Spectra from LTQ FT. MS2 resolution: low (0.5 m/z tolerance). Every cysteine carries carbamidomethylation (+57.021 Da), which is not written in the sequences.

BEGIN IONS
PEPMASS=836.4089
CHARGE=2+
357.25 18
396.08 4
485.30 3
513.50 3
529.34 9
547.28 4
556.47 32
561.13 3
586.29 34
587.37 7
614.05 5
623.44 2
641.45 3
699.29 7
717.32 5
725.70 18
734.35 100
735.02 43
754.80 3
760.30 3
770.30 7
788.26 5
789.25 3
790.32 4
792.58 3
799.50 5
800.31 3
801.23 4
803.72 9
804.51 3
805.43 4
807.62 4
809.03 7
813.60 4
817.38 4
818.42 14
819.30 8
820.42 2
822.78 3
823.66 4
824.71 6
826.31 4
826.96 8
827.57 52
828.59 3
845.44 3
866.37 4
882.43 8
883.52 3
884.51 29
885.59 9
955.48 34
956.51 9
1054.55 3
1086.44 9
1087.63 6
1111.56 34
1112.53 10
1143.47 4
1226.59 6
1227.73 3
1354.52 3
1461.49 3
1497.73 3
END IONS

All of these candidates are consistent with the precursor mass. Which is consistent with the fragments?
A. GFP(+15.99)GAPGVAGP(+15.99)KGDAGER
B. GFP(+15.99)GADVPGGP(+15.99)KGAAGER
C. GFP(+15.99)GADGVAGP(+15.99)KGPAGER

GFP(+15.99)GADGVAGP(+15.99)KGPAGER, listed as C. Matched b and y ions stand at 11 for A, 11 for B and 20 for C.

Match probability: 99%
Peak identities: 529.34 (y5), 586.29 (y6), 884.51 (y9), 955.48 (y10), 1054.55 (y11), 1111.56 (y12), 556.47 (y12 2+), 1226.59 (y13), 614.05 (y13 2+), 1354.52 (y15), 734.35 (y16 2+), 561.13 (b6), 717.32 (b8), 788.26 (b9), 845.44 (b10), 1086.44 (b12), 1143.47 (b13), 1497.73 (b17), 866.37 (y9-H2O), 357.25 (b4-H2O), 699.29 (b8-H2O), 770.30 (b9-H2O), 817.38 (a10), 587.37 (y6 iso1), 789.25 (b9 iso1), 885.59 (y9 iso1), 956.51 (y10 iso1), 1087.63 (b12 iso1), 1112.53 (y12 iso1), 1227.73 (y13 iso1)